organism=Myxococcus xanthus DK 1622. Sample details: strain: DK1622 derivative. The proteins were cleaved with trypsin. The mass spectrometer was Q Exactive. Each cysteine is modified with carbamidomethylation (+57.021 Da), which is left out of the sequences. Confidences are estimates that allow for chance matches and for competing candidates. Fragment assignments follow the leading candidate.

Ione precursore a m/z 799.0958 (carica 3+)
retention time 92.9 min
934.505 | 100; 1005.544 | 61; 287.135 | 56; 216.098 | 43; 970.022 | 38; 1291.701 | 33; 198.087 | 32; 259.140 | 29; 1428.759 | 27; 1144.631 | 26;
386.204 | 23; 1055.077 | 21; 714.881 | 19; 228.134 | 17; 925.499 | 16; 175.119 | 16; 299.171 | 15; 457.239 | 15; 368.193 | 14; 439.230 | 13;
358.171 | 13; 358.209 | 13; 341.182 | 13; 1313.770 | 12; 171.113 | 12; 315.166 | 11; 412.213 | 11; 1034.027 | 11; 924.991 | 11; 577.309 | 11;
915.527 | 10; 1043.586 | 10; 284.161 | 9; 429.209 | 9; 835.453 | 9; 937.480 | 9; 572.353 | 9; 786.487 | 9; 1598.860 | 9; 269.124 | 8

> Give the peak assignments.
{"y18^2": 934.505, "y20^2": 1005.544, "b4": 287.135, "b3": 216.098, "y19^2": 970.022, "y12": 1291.701, "b3-H2O": 198.087, "a4": 259.140, "y13": 1428.759, "y11": 1144.631, "b5": 386.204, "y21^2": 1055.077, "y13^2": 714.881, "GAV internal": 228.134, "y18-H2O^2": 925.499, "y1": 175.119, "GAVA internal": 299.171, "b6": 457.239, "b5-H2O": 368.193, "b6-H2O": 439.230, "a5": 358.209, "AAPT internal": 341.182, "AV internal": 171.113, "SGAV internal": 315.166, "PTAGLH internal": 577.309, "y9": 915.527, "y10": 1043.586, "y16^2": 835.453, "y6": 572.353, "y8": 786.487, "y15": 1598.860, "b4-H2O": 269.124}

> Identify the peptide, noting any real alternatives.
ASGAVAAPTAGLHFTQETLAALAAR (prob. 99%)

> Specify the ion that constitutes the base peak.
At m/z 934.505: y18^2, corresponding to the last 18 residues (PTAGLHFTQETLAALAAR), charge 2+.

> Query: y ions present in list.
y1, y6, y8, y9, y10, y11, y12, y13, y15, y16, y18, y19, y20 and y21.